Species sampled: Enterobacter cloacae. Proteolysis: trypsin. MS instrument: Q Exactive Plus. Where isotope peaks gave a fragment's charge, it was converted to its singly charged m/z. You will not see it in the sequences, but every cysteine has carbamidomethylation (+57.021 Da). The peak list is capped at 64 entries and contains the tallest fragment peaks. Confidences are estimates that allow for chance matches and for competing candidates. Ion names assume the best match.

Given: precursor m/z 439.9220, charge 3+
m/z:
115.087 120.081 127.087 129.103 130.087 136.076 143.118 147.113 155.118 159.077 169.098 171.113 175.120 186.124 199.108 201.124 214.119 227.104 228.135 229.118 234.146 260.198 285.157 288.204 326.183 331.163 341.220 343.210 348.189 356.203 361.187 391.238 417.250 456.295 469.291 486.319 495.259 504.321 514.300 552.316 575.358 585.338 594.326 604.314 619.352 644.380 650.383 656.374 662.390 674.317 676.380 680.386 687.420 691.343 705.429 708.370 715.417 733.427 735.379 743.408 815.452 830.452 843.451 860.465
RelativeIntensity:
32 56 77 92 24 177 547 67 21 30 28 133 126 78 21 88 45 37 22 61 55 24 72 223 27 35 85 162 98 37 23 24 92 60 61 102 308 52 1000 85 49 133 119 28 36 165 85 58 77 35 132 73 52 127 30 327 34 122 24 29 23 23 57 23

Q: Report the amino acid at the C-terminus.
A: R, arginine.

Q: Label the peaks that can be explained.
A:
175.120  y1 +R
288.204  y2 +I
417.250  y3 +E
514.300  y4 +P
585.338  y5 +A
656.374  y6 +A
743.408  y7 +S
391.238  b3 +KVY
504.321  b4 +L
575.358  b5 +A
662.390  b6 +S
733.427  b7 +A
644.380  b6-H2O
715.417  b7-H2O
705.429  a7
136.076  imm Y

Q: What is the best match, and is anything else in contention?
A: KVYLASAAPEIR, 99%

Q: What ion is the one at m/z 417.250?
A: Ion y3 is the peak at m/z 417.250: the last 3 residues (EIR), charge 1+.

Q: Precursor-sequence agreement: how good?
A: Theoretical m/z = 439.9224, thus error = -0.8 ppm.